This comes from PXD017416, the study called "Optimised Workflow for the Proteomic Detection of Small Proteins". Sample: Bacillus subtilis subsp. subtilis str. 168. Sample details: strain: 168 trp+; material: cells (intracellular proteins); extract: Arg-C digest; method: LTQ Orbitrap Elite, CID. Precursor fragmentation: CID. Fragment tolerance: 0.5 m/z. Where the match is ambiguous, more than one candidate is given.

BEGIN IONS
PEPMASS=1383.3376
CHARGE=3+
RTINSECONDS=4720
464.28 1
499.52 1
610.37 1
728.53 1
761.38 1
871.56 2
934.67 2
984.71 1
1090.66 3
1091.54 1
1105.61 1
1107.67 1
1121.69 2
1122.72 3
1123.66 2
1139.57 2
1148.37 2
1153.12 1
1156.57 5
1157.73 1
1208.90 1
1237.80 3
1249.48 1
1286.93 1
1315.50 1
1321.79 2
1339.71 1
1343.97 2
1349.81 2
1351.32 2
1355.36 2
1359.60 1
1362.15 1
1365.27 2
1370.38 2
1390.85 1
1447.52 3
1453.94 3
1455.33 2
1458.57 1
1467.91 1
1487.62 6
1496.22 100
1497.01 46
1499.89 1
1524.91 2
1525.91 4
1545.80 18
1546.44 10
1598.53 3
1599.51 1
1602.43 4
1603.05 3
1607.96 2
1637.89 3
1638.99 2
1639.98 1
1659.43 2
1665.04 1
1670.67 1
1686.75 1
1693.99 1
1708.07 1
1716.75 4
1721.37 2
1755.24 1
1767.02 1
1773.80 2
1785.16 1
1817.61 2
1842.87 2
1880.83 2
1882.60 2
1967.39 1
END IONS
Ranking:
- ANQNSSN(+0.98)DLLVPGAAQAIDQ(+0.98)MKLEIASEFGVNLGADTTSR (very low, 30%)
- ANQNSSNDLLVPGAAQ(+0.98)AIDQ(+0.98)MKLEIASEFGVNLGADTTSR (very low, 15%)
- ANQNSSN(+0.98)DLLVPGAAQ(+0.98)AIDQMKLEIASEFGVNLGADTTSR (very low, 15%)
- AN(+0.98)QNSSNDLLVPGAAQAIDQ(+0.98)MKLEIASEFGVNLGADTTSR (very low, 5%)
Neutral mass: 4146.991 Da
Labelled peaks for the first candidate:
1090.66 → y11
1524.91 → y15
1637.89 → y16
1496.22 → y29 2+
1545.80 → y30 2+
1602.43 → y31 2+
1716.75 → y33 2+
1321.79 → y38 3+
1721.37 → b33 2+
1487.62 → y29-H2O 2+
1447.52 → b28-H2O 2+
1091.54 → y11 13C
1638.99 → y16 13C